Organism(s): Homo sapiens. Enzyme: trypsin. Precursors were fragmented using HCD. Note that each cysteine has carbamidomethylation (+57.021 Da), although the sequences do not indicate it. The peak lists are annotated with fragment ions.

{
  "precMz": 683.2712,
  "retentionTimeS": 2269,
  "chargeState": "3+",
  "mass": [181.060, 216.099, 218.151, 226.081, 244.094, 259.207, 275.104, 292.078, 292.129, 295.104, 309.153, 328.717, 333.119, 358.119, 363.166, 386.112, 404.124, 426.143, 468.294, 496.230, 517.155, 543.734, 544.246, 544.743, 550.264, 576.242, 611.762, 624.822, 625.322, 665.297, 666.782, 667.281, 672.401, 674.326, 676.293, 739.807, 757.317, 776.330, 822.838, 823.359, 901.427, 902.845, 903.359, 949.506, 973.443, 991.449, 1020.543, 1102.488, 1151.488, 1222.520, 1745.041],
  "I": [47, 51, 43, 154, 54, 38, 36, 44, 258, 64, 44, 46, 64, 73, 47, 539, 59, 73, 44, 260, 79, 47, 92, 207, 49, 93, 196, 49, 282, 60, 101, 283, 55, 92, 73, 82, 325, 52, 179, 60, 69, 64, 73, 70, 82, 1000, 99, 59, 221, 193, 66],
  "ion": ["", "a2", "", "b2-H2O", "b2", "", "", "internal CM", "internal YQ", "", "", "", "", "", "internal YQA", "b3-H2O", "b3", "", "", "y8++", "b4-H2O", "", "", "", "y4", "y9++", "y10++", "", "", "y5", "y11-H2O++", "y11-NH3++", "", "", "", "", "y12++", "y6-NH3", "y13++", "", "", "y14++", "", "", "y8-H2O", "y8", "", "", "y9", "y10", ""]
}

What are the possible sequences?
ENCMYQACPTQDCN(deam)KK
Estimated probability: 99%

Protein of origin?
Replication protein A 70 kDa DNA-binding subunit (RPA1, P27694), residues 474 to 489.

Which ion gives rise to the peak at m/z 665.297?
Ion y5 is the peak at m/z 665.297: the last 5 residues (DCNKK), charge 1+.

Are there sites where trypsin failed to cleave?
Total missed: 1 (after K15).

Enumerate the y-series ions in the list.
y4, y5, y8, y9, y10, y12, y13 and y14.